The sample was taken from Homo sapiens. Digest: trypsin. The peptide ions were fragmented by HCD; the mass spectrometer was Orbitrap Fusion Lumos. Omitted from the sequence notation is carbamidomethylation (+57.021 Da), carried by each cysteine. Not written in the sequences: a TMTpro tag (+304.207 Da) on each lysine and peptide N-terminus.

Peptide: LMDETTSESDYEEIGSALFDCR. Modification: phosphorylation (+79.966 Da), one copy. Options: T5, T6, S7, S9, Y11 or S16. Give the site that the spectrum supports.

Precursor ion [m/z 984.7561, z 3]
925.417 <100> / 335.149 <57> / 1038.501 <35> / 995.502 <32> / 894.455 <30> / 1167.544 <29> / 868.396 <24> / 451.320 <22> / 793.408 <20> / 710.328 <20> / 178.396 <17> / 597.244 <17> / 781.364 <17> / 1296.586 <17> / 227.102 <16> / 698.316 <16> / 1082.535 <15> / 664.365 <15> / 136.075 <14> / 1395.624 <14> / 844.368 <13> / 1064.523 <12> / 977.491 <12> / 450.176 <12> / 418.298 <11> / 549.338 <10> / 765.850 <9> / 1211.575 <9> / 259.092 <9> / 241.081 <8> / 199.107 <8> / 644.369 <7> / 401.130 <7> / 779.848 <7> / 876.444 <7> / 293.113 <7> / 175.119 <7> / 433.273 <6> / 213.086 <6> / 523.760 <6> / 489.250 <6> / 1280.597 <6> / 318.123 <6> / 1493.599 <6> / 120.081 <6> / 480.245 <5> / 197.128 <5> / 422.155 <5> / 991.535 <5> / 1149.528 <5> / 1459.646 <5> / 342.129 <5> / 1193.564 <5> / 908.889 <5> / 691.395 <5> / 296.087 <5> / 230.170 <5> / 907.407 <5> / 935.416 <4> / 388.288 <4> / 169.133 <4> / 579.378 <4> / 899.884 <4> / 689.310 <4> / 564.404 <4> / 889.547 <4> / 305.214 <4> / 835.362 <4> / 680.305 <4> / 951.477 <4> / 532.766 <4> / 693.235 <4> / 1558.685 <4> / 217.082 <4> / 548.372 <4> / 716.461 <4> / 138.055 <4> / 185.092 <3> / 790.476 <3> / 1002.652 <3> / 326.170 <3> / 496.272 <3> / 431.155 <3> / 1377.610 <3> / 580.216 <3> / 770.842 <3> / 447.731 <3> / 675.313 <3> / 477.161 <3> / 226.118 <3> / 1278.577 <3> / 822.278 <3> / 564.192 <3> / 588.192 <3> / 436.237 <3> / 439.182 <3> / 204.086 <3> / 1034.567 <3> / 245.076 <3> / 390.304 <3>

What is seen for b7 at 1082.535 and b8 at 1211.575 fits S9 and does not fit S7. Fits S9, not Y11: y12 at 1459.646 and b10 at 1493.599. S9 fits b6 at 995.502, b7 at 1082.535 and b8 at 1211.575; the alternative, T6, fails to. Modified at S9: LMDETTSES(ph)DYEEIGSALFDCR.

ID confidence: strong
Annotation: 175.119 = y1, 335.149 = y2, 450.176 = y3, 597.244 = y4, 710.328 = y5, 781.364 = y6, 868.396 = y7, 925.417 = y8, 1038.501 = y9, 1167.544 = y10, 1296.586 = y11, 1459.646 = y12, 418.298 = b1, 549.338 = b2, 664.365 = b3, 793.408 = b4, 894.455 = b5, 995.502 = b6, 1082.535 = b7, 1211.575 = b8, 1493.599 = b10, 318.123 = y2-NH3, 580.216 = y4-NH3, 907.407 = y8-H2O, 1149.528 = y10-H2O, 1278.577 = y11-H2O, 876.444 = b5-H2O, 977.491 = b6-H2O, 1064.523 = b7-H2O, 1193.564 = b8-H2O, 1280.597 = b9-H3PO4, 1395.624 = b10-H3PO4, 1558.685 = b11-H3PO4, 390.304 = a1, 217.082 = SE internal, 241.081 = EE-H2O internal, 245.076 = DE internal, 259.092 = EE internal, 293.113 = YE internal, 422.155 = YEE internal, 477.161 = MDET internal, 120.081 = imm F, 136.075 = imm Y, 305.214 = tag ion